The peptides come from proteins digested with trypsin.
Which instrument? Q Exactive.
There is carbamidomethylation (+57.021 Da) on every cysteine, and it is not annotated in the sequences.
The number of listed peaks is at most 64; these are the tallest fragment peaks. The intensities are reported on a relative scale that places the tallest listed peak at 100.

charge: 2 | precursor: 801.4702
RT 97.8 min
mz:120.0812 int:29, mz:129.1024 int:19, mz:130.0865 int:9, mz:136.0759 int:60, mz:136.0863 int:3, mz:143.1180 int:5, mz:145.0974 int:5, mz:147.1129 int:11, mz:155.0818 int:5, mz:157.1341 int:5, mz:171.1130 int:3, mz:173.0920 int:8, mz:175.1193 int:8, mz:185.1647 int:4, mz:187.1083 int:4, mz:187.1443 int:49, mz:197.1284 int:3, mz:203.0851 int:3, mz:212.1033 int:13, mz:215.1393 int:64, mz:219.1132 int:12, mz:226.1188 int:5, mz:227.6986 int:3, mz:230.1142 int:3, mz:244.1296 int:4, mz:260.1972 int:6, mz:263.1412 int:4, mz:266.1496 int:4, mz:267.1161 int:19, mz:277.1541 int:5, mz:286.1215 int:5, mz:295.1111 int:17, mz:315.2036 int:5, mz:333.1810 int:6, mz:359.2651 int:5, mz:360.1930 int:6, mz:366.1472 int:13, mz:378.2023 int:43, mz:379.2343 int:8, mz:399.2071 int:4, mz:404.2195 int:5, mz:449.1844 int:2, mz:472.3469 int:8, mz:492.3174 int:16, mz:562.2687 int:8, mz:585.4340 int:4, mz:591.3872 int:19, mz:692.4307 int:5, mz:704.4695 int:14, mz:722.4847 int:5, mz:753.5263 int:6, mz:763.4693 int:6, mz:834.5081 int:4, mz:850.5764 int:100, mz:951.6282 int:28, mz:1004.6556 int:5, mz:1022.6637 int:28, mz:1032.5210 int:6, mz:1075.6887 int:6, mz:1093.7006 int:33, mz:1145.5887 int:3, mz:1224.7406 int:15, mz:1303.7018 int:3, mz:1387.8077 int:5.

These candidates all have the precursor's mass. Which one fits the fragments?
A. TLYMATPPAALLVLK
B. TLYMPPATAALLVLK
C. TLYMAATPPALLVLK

TLYMAATPPALLVLK, listed as C. b and y ions matched in the spectrum: 11 for A, 10 for B and 14 for C.

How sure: 99%
Annotation:
- y8, 850.5764
- b2, 215.1393
- Imm-Y, 136.0759
- a2, 187.1443
- b3, 378.2023
- y11, 1093.7006
- y10, 1022.6637
- y9, 951.6282
- y1-H2O, 129.1024
- int. YM-CO, 267.1161
- int. PPALLV, 591.3872
- int. YM, 295.1111
- int. PPALL, 492.3174
- y12, 1224.7406
- int. YMA, 366.1472
- y1, 147.1129
- y1-NH3, 130.0865
- int. AT, 173.0920
- int. PPAL, 379.2343
- y4, 472.3469
- b5-H2O, 562.2687
- b3-H2O, 360.1930
- y2, 260.1972
- y7, 753.5263
- y11-H2O, 1075.6887
- y10-H2O, 1004.6556
- int. AT-H2O, 155.0818
- int. LY, 277.1541
- y3, 359.2651
- int. AT-CO, 145.0974
- y13, 1387.8077
- int. AAT-H2O, 226.1188
- y5, 585.4340
- int. PPA, 266.1496
- int. AAT, 244.1296
- int. MA, 203.0851
- b2-H2O, 197.1284